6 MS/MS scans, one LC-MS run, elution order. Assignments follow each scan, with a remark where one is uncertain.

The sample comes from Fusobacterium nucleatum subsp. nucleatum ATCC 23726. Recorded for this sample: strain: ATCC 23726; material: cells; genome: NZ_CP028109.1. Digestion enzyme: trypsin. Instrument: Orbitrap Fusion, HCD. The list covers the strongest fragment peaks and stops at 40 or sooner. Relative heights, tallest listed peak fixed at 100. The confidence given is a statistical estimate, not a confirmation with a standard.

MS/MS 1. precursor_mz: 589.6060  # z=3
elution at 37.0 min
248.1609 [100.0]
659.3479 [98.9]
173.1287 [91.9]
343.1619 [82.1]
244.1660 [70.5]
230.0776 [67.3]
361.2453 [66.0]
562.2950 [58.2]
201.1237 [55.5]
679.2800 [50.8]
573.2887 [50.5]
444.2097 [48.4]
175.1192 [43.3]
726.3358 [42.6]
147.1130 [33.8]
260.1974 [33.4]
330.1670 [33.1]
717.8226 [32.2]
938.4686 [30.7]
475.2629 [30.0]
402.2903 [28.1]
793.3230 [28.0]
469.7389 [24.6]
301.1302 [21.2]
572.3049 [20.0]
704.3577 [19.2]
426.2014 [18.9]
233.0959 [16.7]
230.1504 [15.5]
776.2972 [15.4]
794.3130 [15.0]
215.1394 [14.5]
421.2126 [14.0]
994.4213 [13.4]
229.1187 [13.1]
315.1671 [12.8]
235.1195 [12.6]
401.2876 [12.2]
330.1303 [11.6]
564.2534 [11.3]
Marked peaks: y1 +R 175.12; y4 +SNV 475.26; y5 +S 562.30; y6 +P 659.35; y13++ 726.34; b2 +SL 201.12; b9 994.42; y13-NH3++ 717.82; a2 173.13; int. PH(cam)ASN 564.25; int. PH(cam)ASND 679.28
Call: SLDPH(cam)ASNDNPSSNVR (0.35)
Measured neutral mass: 1765.796 Da

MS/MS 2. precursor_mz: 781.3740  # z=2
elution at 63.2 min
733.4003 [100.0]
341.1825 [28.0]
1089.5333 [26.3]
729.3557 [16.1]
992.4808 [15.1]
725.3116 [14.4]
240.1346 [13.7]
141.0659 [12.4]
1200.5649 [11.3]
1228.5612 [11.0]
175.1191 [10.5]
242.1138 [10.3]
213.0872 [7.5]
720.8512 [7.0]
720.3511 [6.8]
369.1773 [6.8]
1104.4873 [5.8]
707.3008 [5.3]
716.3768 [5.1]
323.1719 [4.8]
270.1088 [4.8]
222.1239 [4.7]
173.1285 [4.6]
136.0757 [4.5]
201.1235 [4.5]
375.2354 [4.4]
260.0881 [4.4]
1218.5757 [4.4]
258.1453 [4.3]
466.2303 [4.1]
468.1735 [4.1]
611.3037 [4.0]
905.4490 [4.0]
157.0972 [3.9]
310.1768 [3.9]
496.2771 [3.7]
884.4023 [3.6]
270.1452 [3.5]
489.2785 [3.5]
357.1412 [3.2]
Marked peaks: y2 +YK 310.18; y4 +SV 496.28; y5 +D 611.30; y8 +GTN(deam) 884.40; y10 +GY 1104.49; b3 +ASV 258.15; b2-H2O 141.07; b3-H2O 240.13; b4-H2O 341.18; immonium Y 136.08
Call: ASVTVGYGTN(deam)DSVYK (0.85)
Error: +1.7 ppm
Matched intensity: 21%
From protein: Outer membrane insertion signal domain protein (HMPREF0397_0690, D5RBV5)
Taxon: Fusobacterium nucleatum
Measured neutral mass: 1560.733 Da

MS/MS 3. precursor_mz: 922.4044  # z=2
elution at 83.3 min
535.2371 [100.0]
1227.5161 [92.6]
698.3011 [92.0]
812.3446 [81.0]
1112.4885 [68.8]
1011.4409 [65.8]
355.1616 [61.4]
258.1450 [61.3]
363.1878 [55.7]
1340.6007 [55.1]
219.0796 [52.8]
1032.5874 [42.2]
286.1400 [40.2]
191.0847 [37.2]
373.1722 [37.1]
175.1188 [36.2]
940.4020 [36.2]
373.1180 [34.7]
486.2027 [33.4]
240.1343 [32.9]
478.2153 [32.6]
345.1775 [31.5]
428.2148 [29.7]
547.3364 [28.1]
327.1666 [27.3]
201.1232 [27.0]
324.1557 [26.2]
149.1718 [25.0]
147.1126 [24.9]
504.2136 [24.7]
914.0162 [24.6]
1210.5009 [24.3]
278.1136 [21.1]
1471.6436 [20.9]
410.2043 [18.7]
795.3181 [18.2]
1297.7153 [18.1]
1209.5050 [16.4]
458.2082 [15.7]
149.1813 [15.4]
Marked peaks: y1 +K 147.11; y3 +SE 363.19; y4 +D 478.22; y5 +G 535.24; y6 +Y 698.30; y7 +N 812.34; y8 +Q 940.40; y9 +A 1011.44; y10 +T 1112.49; y11 +D 1227.52; y12 +L 1340.60; y13 +M 1471.64; b3 +N(deam)GI 286.14; b4 +S 373.17; b5 +M 504.21; y3-H2O 345.18; y7-NH3 795.32; y11-H2O 1209.51; b4-H2O 355.16; b5-H2O 486.20; a3 258.15; int. SM-CO 191.08; int. IS 201.12; int. SM 219.08; int. NY 278.11; y11-H2O isotope 1210.50
Call: N(deam)GISMLDTAQNYGDSEK (0.98)
Error: +0.0 ppm
Matched intensity: 76%
From protein: Oxidoreductase, aldo/keto reductase family protein (HMPREF0397_1947, D5RFG2)
Taxon: Fusobacterium nucleatum
Measured neutral mass: 1842.794 Da

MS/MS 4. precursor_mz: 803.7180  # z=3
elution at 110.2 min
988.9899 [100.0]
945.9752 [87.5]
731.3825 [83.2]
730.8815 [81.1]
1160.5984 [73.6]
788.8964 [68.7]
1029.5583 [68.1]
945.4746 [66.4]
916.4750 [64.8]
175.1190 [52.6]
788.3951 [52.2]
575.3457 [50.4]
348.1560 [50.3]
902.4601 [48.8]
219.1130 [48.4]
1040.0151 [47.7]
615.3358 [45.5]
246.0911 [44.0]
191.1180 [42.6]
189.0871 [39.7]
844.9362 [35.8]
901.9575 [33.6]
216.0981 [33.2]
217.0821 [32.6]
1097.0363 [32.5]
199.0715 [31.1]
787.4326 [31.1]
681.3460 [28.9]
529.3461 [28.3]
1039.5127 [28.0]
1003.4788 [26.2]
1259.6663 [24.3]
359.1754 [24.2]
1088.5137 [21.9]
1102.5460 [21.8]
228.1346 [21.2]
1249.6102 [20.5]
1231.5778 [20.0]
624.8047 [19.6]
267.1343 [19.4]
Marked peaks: y1 +R 175.12; y4 +MIR 575.35; y10++ 624.80; y11++ +I 681.35; y12++ +V 730.88; y13++ +D 788.40; y14++ +L 844.94; y15++ +N 901.96; y16++ +S 945.47; y17++ +S 988.99; y18++ +T 1039.51; b2 +DT 217.08; y10-NH3 1231.58; b2-H2O 199.07; a2 189.09; y12++ isotope 731.38; y13++ isotope 788.90; y15++ isotope 902.46; y16++ isotope 945.98; y18++ isotope 1040.02
Call: DTNTSSNLDVINSEVEDMIRR selected as M+1 (0.95); or DTN(deam)TSSNLDVINSEVEDMIRR (0.05)
Matched intensity: 58%
From protein: Acetaldehyde dehydrogenase (Acetylating) (HMPREF0397_1819, D5RF33)
Taxon: Fusobacterium nucleatum
Measured neutral mass: 2408.132 Da (M+1 peak)

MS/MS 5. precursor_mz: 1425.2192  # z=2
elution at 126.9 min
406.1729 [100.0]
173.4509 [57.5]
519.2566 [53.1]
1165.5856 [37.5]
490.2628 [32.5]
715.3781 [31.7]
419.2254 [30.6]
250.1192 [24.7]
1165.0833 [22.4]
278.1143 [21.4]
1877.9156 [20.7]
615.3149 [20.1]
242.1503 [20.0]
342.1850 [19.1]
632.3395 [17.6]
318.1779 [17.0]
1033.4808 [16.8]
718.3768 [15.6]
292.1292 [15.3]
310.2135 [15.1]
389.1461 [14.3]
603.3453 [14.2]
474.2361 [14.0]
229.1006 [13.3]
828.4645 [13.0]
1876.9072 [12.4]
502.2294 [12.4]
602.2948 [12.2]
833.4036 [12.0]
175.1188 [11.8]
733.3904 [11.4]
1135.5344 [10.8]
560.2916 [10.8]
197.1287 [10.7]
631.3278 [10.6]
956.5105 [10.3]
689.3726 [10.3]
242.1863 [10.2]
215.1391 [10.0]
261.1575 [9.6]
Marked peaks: none
Call: unknown
Measured neutral mass: 2848.424 Da

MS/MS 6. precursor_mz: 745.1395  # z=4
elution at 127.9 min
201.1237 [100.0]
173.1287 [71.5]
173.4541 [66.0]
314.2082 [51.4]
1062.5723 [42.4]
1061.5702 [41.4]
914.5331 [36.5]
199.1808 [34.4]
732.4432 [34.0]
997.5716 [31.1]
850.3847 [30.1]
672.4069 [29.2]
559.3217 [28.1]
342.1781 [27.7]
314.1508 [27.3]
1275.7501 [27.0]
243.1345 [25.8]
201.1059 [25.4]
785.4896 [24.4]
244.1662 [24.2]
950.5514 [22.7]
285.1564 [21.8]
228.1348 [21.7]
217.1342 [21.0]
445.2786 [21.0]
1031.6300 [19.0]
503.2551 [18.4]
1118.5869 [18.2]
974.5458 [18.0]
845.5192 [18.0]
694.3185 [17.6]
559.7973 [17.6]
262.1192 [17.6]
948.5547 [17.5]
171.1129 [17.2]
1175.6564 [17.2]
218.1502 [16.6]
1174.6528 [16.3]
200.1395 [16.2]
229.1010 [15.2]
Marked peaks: y2 +PK 244.17; y6 732.44; y7 +I 845.52; y9 +SV 1031.63; y11 +PF 1275.75; b2 +IG 171.11; b3 +N 285.16
Call: IGNFMN(deam)GEVHGVPTFTPFSVIFNVKPK (0.80); or IGNFMNGEVHGVPTFTPFSVIFNVKPK selected as M+1 (0.10)
From protein: Phosphatidylglycerol--prolipoprotein diacylglyceryl transferase (lgt, Q8R6A3)
Taxon: Fusobacterium nucleatum
Measured neutral mass: 2976.529 Da